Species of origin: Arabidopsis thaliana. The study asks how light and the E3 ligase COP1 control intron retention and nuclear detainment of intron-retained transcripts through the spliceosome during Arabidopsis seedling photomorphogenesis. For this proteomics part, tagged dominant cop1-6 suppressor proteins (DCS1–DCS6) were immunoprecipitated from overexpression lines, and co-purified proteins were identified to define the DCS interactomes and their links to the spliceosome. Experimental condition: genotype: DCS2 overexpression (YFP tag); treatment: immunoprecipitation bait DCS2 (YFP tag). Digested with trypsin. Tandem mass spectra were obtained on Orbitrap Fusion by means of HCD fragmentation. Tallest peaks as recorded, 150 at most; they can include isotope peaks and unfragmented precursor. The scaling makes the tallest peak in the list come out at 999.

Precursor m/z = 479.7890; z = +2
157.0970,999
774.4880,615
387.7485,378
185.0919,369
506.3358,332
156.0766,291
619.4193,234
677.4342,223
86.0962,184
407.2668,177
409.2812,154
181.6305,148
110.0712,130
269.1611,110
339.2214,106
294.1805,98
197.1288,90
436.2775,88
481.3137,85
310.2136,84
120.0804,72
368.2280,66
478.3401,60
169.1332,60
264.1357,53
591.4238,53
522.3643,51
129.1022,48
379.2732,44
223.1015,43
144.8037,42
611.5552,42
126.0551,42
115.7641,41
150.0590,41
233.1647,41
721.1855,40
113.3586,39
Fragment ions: immonium L/I 86.0962, immonium H 110.0712, y1+ 156.0766, a2+ 157.0970, internal PV-CO 169.1332, b2+ 185.0919, internal PV 197.1288, b3-H2O+ 264.1357, y2+ 269.1611, internal PPV 294.1805, internal PVL 310.2136, y6++ 339.2214, y3+ 368.2280, y7++ 387.7485, internal PPVL 407.2668, internal PVLV 409.2812, y8++ 436.2775, internal PPVLV 506.3358, internal PVLVL 522.3643, internal PPVLVL 619.4193, y6+ 677.4342, y7+ 774.4880
Match: SPPPVLVLH, 0.99
Formula: C46H75N11O11
Calculated monoisotopic mass: 957.5648 Da
Precursor error: -1.4 ppm
Matched intensity: 85%
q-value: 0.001
Specificity: one end was not made by the enzyme